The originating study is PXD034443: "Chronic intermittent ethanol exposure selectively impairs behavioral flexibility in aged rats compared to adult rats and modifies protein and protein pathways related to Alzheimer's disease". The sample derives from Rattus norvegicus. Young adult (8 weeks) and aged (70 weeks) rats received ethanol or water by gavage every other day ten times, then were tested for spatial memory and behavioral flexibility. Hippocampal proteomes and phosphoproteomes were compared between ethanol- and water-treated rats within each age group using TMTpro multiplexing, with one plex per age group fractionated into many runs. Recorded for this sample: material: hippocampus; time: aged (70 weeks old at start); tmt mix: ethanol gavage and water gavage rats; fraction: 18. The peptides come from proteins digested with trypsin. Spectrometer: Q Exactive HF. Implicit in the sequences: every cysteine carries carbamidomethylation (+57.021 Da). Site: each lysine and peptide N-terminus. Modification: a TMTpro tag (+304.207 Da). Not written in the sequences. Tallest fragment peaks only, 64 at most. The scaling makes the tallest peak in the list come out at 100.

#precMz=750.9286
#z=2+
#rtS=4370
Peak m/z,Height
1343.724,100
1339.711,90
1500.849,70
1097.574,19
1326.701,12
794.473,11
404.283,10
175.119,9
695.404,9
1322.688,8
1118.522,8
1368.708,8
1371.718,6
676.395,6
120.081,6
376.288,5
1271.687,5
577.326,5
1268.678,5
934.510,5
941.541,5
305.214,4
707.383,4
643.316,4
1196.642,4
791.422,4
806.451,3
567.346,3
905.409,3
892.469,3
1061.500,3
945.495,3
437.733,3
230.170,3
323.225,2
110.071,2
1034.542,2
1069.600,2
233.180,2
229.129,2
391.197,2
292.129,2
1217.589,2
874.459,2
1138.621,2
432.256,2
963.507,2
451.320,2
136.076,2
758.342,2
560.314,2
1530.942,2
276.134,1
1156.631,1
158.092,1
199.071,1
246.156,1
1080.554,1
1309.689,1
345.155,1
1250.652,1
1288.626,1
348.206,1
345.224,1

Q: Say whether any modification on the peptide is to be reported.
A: Modifications to report: none.

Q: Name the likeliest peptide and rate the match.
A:
1. VYQVFQSVAR [99%]

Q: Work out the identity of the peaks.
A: 175.119 is y1, 246.156 is y2, 345.224 is y3, 432.256 is y4, 560.314 is y5, 707.383 is y6, 806.451 is y7, 934.510 is y8, 1097.574 is y9, 404.283 is b1, 567.346 is b2, 695.404 is b3, 794.473 is b4, 941.541 is b5, 1069.600 is b6, 1156.631 is b7, 158.092 is y1-17, 229.129 is y2-17, 1080.554 is y9-17, 1138.621 is b7-18, 376.288 is a1, 1500.849 is prec, 391.197 is int YQV, 120.081 is imm. F, 136.076 is imm. Y, 305.214 is whole tag

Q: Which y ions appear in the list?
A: y1, y2, y3, y4, y5, y6, y7, y8 and y9.

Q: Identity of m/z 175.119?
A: The signal at m/z 175.119 corresponds to y1, namely the last residue (R), charge 1+.

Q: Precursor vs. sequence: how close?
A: Compared with the calculated m/z (750.9283), the error amounts to +0.4 ppm.

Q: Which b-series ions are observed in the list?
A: b1, b2, b3, b4, b5, b6 and b7.